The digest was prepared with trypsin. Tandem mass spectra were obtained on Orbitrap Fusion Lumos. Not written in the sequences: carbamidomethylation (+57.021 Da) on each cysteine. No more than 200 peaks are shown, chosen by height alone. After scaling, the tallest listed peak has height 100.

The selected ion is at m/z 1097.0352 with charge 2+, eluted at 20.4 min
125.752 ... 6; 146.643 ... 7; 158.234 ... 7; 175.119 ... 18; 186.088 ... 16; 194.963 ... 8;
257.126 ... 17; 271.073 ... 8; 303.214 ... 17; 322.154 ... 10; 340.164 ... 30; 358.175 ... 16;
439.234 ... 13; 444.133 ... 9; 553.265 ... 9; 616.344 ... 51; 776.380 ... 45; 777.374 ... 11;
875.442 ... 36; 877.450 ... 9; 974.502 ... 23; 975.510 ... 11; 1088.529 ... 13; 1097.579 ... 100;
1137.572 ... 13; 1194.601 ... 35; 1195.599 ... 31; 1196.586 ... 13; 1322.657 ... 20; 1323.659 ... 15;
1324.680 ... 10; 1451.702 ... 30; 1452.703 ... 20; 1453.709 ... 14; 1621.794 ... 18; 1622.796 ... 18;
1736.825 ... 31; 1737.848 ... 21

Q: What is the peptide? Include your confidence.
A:
- ANATVDGLEQGYVVCPSEKR: 99%

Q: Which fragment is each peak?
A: y5 (616.34) | y6 (776.38) | y7 (875.44) | y10 (1194.60) | y10 13C (1195.60) | y15 (1736.83) | b4-H2O (340.16) | y12 (1451.70) | y8 (974.50) | y12 13C (1452.70) | y11 (1322.66) | y14 (1621.79) | y1 (175.12) | y14 13C (1622.80) | b3 (257.13) | y2 (303.21) | b4 (358.18) | b2 (186.09) | y11 13C (1323.66) | y12 13C2 (1453.71) | y9 (1137.57) | prec-NH3++ (1088.53) | b5-H2O (439.23) | y8 13C (975.51)

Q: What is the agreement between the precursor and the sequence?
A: The deviation from the calculated m/z of 1097.0339 is +1.2 ppm.

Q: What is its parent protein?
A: ATP-dependent RNA helicase DDX18 (DDX18, Q9NVP1), residues 393 to 412.

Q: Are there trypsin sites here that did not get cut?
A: 1 missed, following K19.